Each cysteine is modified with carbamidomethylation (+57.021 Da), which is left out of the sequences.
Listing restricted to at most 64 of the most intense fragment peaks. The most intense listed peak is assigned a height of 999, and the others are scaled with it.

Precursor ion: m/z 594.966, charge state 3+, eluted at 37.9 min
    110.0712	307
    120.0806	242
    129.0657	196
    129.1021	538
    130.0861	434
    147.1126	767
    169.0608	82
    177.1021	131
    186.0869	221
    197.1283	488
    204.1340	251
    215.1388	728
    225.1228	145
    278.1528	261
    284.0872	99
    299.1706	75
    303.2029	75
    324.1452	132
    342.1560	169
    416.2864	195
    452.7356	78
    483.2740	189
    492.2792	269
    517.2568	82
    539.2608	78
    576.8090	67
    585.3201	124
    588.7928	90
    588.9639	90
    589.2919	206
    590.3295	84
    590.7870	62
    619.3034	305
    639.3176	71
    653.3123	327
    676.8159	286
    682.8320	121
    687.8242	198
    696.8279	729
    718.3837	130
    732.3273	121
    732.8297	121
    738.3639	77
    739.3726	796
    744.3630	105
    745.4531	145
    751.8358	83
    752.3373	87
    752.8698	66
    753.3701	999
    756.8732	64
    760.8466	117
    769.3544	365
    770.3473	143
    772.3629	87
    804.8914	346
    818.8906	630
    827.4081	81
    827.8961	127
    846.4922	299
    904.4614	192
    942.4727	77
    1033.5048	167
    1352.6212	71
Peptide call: NRFEGTRSEVESLMK
ID confidence: very strong
Elemental formula: C74H123N23O26S
Intensity explained: 40%
Precursor neutral mass: 1781.876 Da
Annotation:
120.0806	Imm-F
129.1021	y1-H2O
130.0861	y1-NH3
147.1126	y1
278.1528	y2
539.2608	b9 2+
588.7928	b10 2+
588.9639	precursor-H2O 3+
589.2919	precursor-NH3 3+
653.3123	b11 2+
687.8242	b12-H2O 2+
696.8279	b12 2+
744.3630	b13-H2O 2+
753.3701	b13 2+
756.8732	y13 2+
818.8906	b14 2+
Another precursor seems to contribute: EIGQDGFEWQRTEGK (3+, m/z 593.95): y2 204.1340, y5 590.3295, y6 718.3837, y7 904.4614, y8 1033.5048, y11 1352.6212

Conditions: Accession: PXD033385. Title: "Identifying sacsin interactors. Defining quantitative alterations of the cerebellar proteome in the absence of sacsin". Species in the dataset: Homo sapiens and Mus musculus. Digestion of the proteins employed trypsin. The method of fragmentation was HCD.